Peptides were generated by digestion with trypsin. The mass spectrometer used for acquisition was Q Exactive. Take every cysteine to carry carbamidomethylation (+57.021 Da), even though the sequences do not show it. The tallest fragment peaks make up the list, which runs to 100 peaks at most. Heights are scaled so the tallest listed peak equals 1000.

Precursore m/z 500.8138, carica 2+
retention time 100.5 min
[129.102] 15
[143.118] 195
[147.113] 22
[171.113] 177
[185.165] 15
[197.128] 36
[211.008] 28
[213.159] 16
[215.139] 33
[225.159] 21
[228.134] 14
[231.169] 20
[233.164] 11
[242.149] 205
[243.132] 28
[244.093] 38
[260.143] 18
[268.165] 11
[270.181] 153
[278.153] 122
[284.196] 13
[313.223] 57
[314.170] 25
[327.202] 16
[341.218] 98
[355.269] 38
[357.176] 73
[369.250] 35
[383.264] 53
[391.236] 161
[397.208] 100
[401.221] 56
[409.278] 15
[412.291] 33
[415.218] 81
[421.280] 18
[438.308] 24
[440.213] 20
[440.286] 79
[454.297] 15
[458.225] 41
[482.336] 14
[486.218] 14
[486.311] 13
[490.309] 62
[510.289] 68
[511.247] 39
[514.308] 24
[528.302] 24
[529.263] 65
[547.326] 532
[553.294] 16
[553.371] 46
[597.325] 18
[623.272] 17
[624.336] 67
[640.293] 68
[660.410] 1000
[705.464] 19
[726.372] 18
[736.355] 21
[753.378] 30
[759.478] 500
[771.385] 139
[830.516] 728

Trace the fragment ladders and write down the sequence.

The precursor sits at m/z 500.8138 with charge 2+, so the neutral mass is 999.613 Da.

With water plus a proton (19.018) as the starting point, the y ladder from the C-terminus reads:
y1 147.113: +128.095 = K
y2 278.153: +131.040 = M
y3 391.236: +113.083 = L/I
y4 490.309: +99.073 = V
y5 547.326: +57.017 = G
y6 660.410: +113.084 = L/I
y7 759.478: +99.068 = V
y8 830.516: +71.038 = A
Taking the last y ion from MH+ leaves 170.10 = possibly A + V, or G + L/I (order not shown)

The b series goes from the N-terminus, and its starting value is a proton (1.007):
b2 171.113: +170.106 = possibly A + V, or G + L/I (order not shown)
b3 242.149: +71.036 = A
b4 341.218: +99.069 = V
b5 454.297: +113.079 = L/I

Partial sequence: {170.106}AVLGVLMK. Read L as L or I.

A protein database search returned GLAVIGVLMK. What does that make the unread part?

170.106 Da is GL, whose residues add up to 170.106.
Peptide mass: 999.615 Da (calculated).

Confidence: 0.99
Identified fragments:
* 660.410 = y6
* 830.516 = y8
* 547.326 = y5
* 759.478 = y7
* 242.149 = b3
* 143.118 = a2
* 171.113 = b2
* 391.236 = y3
* 270.181 = int(VIG)
* 278.153 = y2
* 341.218 = b4
* 490.309 = y4
* 313.223 = a4
* 401.221 = int(GVLM)
* 383.264 = int(IGVL)
* 369.250 = int(VIGV)
* 147.113 = y1
* 705.464 = b8-H2O
* 260.143 = y2-H2O
* 213.159 = int(VI)
* 454.297 = b5
* 129.102 = y1-H2O
* 185.165 = int(VI-CO)
* 284.196 = int(LAV)